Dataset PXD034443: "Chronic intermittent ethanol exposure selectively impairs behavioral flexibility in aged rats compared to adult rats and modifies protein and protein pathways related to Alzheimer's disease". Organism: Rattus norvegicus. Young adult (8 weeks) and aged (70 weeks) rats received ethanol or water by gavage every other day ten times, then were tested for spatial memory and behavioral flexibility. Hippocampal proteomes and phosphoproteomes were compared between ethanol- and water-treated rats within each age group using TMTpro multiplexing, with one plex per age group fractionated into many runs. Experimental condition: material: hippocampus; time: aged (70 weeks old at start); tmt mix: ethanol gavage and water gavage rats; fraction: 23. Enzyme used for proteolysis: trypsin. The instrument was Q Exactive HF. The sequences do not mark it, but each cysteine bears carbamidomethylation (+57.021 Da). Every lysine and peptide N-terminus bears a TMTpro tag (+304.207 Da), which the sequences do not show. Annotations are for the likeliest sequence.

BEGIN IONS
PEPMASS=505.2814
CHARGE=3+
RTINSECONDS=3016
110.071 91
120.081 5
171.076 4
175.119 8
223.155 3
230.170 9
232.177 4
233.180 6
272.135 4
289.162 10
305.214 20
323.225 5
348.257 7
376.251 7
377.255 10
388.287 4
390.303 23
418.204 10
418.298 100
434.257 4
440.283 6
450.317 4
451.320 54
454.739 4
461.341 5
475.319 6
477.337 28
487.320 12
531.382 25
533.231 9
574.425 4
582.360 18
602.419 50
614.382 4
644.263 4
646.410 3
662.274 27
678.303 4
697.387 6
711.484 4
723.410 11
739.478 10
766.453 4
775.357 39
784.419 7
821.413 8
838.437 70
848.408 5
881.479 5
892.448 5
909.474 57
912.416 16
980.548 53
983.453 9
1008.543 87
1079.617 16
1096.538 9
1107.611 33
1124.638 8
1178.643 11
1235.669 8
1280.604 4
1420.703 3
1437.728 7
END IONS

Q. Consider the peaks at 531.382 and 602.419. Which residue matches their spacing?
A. The gap amounts to 71.037; the matching residue is alanine (A) at residue mass 71.037.

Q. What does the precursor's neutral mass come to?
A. 1512.822 Da; that is (m/z − 1.00728) times 3.

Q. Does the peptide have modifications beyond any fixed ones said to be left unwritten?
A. No modifications to list.

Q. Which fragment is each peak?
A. 418.298 -> b1, 110.071 -> imm. H, 602.419 -> b3, 775.357 -> y6, 662.274 -> y5, 531.382 -> b2, 390.303 -> a1, 305.214 -> tag ion, 912.416 -> y7, 739.478 -> b4, 418.204 -> y3, 289.162 -> y2, 983.453 -> y8, 1096.538 -> y9, 533.231 -> y4, 175.119 -> y1, 644.263 -> y5-H2O, 574.425 -> a3, 711.484 -> a4, 272.135 -> y2-NH3

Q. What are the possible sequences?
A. ILAHLEDENR
How sure: 99%

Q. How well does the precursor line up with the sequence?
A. The mass error is +0.2 ppm, as the calculated m/z is 505.2813.

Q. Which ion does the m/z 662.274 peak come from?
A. At m/z 662.274: y5, corresponding to the last 5 residues (EDENR), charge 1+.

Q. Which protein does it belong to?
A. Dystrophin-related protein 2 (Drp2, Q9EPA0), residues 788 to 797.